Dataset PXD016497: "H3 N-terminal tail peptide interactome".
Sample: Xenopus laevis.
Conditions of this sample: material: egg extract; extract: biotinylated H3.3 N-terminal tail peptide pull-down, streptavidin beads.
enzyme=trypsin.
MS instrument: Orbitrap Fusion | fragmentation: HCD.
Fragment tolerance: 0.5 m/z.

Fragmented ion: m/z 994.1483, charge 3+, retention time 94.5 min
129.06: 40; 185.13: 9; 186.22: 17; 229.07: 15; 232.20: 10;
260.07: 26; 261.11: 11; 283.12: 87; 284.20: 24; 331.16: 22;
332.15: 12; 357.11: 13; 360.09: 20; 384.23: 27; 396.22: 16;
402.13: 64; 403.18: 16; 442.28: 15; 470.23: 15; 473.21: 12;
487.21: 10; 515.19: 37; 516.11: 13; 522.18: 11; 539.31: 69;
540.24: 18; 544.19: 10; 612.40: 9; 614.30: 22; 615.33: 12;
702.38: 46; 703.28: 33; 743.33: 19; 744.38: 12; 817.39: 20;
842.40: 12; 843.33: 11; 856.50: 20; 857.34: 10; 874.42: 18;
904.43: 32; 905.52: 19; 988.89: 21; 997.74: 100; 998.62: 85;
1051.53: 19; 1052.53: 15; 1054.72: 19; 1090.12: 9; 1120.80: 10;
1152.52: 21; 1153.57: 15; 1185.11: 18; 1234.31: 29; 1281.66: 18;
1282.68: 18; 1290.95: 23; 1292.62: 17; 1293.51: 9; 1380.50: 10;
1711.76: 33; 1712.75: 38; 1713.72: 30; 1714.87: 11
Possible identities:
1. SGDAAIVEMIPGKPMCVETFSDYPPLGR 0.99
Chemical formula: C131H206N32O41S3
Calculated mass: 2979.4180 Da
Precursor error: +1.7 ppm
Bonds covered: 18 of 27
Precursor neutral mass: 2979.423 Da
Order not shown by the fragments: S1-D3, P11-K13, P14-V17, P25-L26, G27-R28
Explained peaks: 232.20 (y2) | 442.28 (y4) | 539.31 (y5) | 702.38 (y6) | 817.39 (y7) | 904.43 (y8) | 1051.53 (y9) | 1152.52 (y10) | 1281.66 (y11) | 1711.76 (y15) | 856.50 (y15^2+) | 997.74 (y18^2+) | 260.07 (b3) | 331.16 (b4) | 402.13 (b5) | 515.19 (b6) | 614.30 (b7) | 743.33 (b8) | 874.42 (b9) | 384.23 (b5-H2O) | 487.21 (a6) | 403.18 (b5 isotope) | 516.11 (b6 isotope) | 540.24 (y5 isotope) | 615.33 (b7 isotope) | 905.52 (y8 isotope) | 1052.53 (y9 isotope) | 1153.57 (y10 isotope) | 1282.68 (y11 isotope) | 1712.75 (y15 isotope)